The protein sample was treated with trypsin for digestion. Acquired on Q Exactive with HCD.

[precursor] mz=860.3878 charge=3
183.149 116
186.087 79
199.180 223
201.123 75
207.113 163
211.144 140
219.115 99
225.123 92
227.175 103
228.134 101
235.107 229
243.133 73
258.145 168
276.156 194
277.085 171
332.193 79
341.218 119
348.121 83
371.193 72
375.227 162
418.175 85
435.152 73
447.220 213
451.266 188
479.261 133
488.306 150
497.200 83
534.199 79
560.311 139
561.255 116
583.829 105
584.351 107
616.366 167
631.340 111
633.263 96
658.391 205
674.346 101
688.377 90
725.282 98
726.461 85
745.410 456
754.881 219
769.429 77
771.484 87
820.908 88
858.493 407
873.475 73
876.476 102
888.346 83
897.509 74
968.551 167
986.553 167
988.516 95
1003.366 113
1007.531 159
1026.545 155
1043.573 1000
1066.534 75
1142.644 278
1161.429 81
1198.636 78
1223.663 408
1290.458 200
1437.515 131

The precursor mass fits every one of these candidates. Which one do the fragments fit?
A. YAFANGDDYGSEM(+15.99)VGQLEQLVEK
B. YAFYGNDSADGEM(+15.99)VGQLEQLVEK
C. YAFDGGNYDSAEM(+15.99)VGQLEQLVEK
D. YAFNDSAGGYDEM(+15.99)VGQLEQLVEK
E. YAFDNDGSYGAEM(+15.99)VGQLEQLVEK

Pick C, YAFDGGNYDSAEM(+15.99)VGQLEQLVEK.

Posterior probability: 99%
Identified fragments: 276.156 y2 +EK, 375.227 y3 +V, 488.306 y4 +L, 616.366 y5 +Q, 745.410 y6 +E, 858.493 y7 +L, 986.553 y8 +Q, 1043.573 y9 +G, 1142.644 y10 +V, 235.107 b2 +YA, 497.200 b4 +FD, 725.282 b7 +GGN, 888.346 b8 +Y, 1003.366 b9 +D, 1161.429 b11 +SA, 1437.515 b13 +EM(+15.99), 258.145 y2-H2O, 968.551 y8-H2O, 1026.545 y9-NH3, 207.113 a2, 186.087 internal GQ, 225.123 internal LE-H2O, 243.133 internal LE, 277.085 internal EM(+15.99), 341.218 internal QLV, 348.121 internal AEM(+15.99), 371.193 internal QLE, 435.152 internal SAEM(+15.99)